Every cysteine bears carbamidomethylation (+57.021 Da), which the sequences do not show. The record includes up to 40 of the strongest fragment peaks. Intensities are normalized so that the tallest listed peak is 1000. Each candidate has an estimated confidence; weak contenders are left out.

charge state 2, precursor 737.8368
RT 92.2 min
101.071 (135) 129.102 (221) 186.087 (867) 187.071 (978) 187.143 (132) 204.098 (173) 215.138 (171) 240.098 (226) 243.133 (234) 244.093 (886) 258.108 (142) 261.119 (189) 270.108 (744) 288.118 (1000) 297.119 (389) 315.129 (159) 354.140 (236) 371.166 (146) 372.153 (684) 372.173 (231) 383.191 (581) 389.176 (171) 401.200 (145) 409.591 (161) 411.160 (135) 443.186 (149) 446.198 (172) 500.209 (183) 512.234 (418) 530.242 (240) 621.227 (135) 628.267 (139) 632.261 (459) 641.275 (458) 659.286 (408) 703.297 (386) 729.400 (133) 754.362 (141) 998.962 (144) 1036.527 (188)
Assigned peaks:
mz,ion
101.071,Q immonium
186.087,y2-H2O
187.071,b2
187.143,int TL-CO
204.098,y2
215.138,int TL
240.098,int EQ-H2O
243.133,int LE
244.093,y3-NH3
258.108,int EQ
261.119,y3
270.108,b3-H2O
288.118,b3
297.119,int GEQ-H2O
315.129,int GEQ
371.166,y4-H2O
372.153,y4-NH3
372.173,int LEE
383.191,b4-H2O
389.176,y4
401.200,b4
443.186,int EQGQ
500.209,y5-H2O
512.234,b5-H2O
530.242,b5
632.261,y7
641.275,b6-H2O
659.286,b6
703.297,y8
754.362,b7-H2O
Proposed peptide: DATLEELAGGEQGQG (99%)
Elemental formula: C59H95N17O27
Calculated monoisotopic mass: 1473.6583 Da
Bonds covered: 10 of 14
Source protein: Peptidyl-prolyl cis-trans isomerase (NAMH_0330, B9L7Z5)
Protein positions: 137-151
Measured neutral mass: 1473.659 Da
Peptide ends: one end was not made by the enzyme
Residues whose order the peaks leave open: D1-A2, G9-E11, Q14-G15

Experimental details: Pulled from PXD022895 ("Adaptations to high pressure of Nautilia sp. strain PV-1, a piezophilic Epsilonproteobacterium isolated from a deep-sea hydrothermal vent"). The biological source of the sample is Nautilia sp. PV-1. Cleavage enzyme: trypsin. Measurements were performed with Q Exactive HF as the instrument.